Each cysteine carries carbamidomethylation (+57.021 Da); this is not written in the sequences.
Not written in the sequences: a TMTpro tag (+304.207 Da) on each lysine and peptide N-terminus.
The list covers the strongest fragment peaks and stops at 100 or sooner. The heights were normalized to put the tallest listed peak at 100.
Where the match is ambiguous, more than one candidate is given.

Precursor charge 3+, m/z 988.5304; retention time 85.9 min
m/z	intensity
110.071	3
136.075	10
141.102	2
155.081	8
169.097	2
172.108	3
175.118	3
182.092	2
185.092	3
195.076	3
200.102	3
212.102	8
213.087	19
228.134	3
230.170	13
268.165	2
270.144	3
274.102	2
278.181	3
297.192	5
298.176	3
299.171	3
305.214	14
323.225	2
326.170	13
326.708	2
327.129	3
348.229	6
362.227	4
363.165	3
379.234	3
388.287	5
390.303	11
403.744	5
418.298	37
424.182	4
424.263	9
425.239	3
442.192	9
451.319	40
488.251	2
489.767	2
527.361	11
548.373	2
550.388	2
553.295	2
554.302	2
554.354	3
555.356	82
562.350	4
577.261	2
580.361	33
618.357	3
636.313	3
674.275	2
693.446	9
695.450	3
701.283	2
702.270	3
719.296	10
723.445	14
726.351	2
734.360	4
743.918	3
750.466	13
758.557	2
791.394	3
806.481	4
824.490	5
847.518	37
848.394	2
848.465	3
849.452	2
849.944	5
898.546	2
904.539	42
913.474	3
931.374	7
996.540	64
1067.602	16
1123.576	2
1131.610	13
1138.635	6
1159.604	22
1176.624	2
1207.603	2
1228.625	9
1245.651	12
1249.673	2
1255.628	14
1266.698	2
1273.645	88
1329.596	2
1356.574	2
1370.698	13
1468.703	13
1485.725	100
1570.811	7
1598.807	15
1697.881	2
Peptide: IHPATGDYNPDLVQAYGPGLEK (prob. 99%)
Elemental formula: C122[13C]14H209N29[15N]4O40
Explained intensity: 87%
Backbone bonds with an ion: 20 of 21
Precursor neutral mass: 2962.569 Da
Termini: one end was not made by the enzyme
Stretches of unproven order: G6-D7
Fragment assignments:
  110.071 imm. H
  136.075 imm. Y
  141.102 internal PA-CO
  155.081 internal GP
  169.097 internal PA
  172.108 internal QA-CO
  185.092 internal PD-CO
  200.102 internal QA
  212.102 internal NP
  213.087 internal PD
  228.134 internal VQ
  268.165 internal PGL
  270.144 internal PAT
  274.102 internal TGD
  278.181 b2^2
  299.171 internal VQA
  305.214 intact tag
  326.170 internal PDL
  326.708 b3^2
  327.129 internal NPD
  362.227 b4^2
  363.165 internal QAY
  390.303 a1
  403.744 b5-H2O^2
  418.298 b1
  424.263 y5^2
  425.239 internal PDLV
  442.192 internal PATGD
  451.319 y1
  489.767 b7-H2O^2
  527.361 a2
  553.295 internal PDLVQ
  555.356 b2
  562.350 y2-H2O
  580.361 y2
  693.446 y3
  695.450 a4
  723.445 b4
  734.360 b11-H2O^2
  750.466 y4
  791.394 b12-NH3^2
  806.481 b5-H2O
  824.490 b5
  847.518 y5
  904.539 y6
  913.474 b14^2
  996.540 b7
  1067.602 y7
  1131.610 a8
  1138.635 y8
  1159.604 b8
  1245.651 a9
  1249.673 y9-NH3
  1255.628 b9-H2O
  1266.698 y9
  1273.645 b9
  1370.698 b10
  1468.703 b11-NH3
  1485.725 b11
  1570.811 a12
  1598.807 b12
  1697.881 b13

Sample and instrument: The sample is from Mus musculus. The digest was prepared with trypsin. For these measurements the instrument was Orbitrap Fusion Lumos.